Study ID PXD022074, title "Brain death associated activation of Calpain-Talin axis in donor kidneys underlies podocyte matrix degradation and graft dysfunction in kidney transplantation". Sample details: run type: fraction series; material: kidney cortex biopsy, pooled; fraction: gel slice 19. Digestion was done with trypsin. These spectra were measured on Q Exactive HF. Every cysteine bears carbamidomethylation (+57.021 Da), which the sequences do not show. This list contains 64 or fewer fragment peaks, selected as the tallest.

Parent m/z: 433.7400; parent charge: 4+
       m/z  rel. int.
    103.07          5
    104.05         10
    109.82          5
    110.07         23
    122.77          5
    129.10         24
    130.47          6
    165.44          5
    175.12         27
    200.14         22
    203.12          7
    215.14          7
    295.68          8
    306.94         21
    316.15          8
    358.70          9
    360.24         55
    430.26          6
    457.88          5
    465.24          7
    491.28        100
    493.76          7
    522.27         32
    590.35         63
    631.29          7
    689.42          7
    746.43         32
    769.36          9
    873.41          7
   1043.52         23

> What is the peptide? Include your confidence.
{"NLHHELELGVVMGKR": "99%"}

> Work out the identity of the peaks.
104.05 (imm. M) | 110.07 (imm. H) | 175.12 (y1) | 200.14 (a2) | 295.68 (y5++) | 316.15 (b5++) | 360.24 (y3) | 430.26 (y8++) | 491.28 (y4) | 493.76 (b8++) | 522.27 (b9++) | 590.35 (y5) | 631.29 (b5) | 689.42 (y6) | 746.43 (y7) | 873.41 (b7) | 1043.52 (b9)

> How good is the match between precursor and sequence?
Calculation gives m/z 433.7385, hence an error of +3.4 ppm.

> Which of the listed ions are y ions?
y1, y3, y4, y5, y6, y7 and y8.

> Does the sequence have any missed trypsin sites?
1 missed: after K14.